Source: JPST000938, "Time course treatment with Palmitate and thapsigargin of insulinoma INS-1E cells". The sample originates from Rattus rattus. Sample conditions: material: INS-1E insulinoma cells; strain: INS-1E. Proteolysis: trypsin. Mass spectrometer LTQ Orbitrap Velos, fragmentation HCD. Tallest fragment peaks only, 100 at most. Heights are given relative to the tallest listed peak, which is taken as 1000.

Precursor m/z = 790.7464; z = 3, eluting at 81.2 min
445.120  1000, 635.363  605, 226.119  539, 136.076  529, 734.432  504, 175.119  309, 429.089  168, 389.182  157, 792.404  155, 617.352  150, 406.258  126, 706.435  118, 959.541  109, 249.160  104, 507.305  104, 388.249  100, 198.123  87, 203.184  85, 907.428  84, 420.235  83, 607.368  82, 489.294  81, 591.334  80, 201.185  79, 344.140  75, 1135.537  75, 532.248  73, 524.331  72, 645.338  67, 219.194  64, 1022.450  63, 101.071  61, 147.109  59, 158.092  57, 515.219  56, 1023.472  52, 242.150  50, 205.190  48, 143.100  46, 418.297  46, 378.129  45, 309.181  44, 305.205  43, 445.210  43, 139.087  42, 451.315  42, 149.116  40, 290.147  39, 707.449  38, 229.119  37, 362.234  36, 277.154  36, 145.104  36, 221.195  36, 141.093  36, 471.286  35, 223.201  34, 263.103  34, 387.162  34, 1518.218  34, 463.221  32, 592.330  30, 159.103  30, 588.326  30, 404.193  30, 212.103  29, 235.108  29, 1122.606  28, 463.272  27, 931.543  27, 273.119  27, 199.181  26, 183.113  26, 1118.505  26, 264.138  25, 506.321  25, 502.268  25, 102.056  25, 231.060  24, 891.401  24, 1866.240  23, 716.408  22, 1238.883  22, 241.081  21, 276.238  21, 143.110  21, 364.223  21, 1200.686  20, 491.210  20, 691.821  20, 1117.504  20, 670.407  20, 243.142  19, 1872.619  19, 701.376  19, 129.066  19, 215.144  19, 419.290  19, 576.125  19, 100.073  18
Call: [iTRAQ8plex]-TTQVPQYILDDFIQNDR, very strong
Theoretical neutral mass: 2369.2170 Da
Error: +0.2 ppm
Intensity explained: 62%
Bonds covered: 15 of 16
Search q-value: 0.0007
Source protein: ATP-dependent RNA helicase A (Dhx9, A0A8I6ABZ7)
Precursor neutral mass: 2369.217 Da
Marked peaks:
mz,ion
101.071,imm. Q
136.076,imm. Y
158.092,y1-NH3+
175.119,y1+
198.123,int. PQ-CO
226.119,int. PQ
229.119,int. LD
231.060,int. DD
235.108,int. DF-CO
242.150,int. IQ
249.160,int. YI-CO
263.103,int. DF
273.119,y2-NH3+
277.154,int. YI
290.147,y2+
344.140,int. LDD
378.129,int. DDF
387.162,y3-NH3+
389.182,int. PQY
404.193,y3+
406.258,b1+
445.210,y7-H2O++
489.294,b2-H2O+
491.210,int. LDDF
502.268,int. PQYI
507.305,b2+
515.219,y4-NH3+
532.248,y4+
607.368,a3+
617.352,b3-H2O+
635.363,b3+
645.338,y5+
706.435,a4+
707.449,a4+ 13C
716.408,b4-H2O+
734.432,b4+
792.404,y6+
907.428,y7+
931.543,a6+
959.541,b6+
1022.450,y8+
1117.504,y9-H2O+
1118.505,y9-NH3+
1122.606,b7+
1135.537,y9+